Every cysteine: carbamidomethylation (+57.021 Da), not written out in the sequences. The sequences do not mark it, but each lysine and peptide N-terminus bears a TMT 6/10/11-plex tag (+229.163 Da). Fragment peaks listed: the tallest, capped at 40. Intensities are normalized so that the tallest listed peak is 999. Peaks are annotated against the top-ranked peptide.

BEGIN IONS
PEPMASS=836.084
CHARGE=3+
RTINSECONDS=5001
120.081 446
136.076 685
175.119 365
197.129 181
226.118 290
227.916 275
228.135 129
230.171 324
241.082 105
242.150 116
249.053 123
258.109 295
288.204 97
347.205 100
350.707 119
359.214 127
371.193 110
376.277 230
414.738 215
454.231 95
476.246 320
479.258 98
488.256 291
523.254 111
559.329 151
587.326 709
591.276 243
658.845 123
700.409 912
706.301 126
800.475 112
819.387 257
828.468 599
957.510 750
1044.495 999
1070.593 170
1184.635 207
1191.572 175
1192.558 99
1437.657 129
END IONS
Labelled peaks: F immonium = 120.081 | y(1) = 175.119 | int PQ = 226.118 | int LN = 228.135 | whole tag = 230.171 | int LQ = 242.150 | int QE = 258.109 | y(3) = 347.205 | b(1) = 359.214 | int LQE = 371.193 | int PQLD = 454.231 | y(4) = 476.246 | b(2) = 488.256 | a(3) = 559.329 | b(3) = 587.326 | y(5) = 591.276 | b(4) = 700.409 | y(6) = 706.301 | a(5) = 800.475 | y(7) = 819.387 | b(5) = 828.468 | b(6) = 957.510 | y(9) = 1044.495 | b(7) = 1070.593 | b(8) = 1184.635 | y(10) = 1191.572
Matches:
1. EEVLQELNMFPQLDDEATR: 0.99
Modified residues: only the fixed ones; Chemical formula: C105[13C]4H173N26[15N]O38S; Calculated mass: 2505.2260 Da; Intensity explained: 76%; Backbone bonds with an ion: 16 of 18; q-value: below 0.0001; Species: Homo sapiens; Observed mass: 2505.230 Da; Stretches of unproven order: P11-Q12, A17-T18

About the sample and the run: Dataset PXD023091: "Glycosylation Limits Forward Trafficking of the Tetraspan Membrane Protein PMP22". The specimen is from Homo sapiens. Experimental condition: strain: HEK293; material: cell lysate; treatment: anti-myc co-immunoprecipitation (PMP22 bait); extract: anti-myc immunoprecipitate; method: TMT 6-plex, MudPIT LC-MS/MS. The proteins were cleaved with trypsin. The fragments were produced by HCD.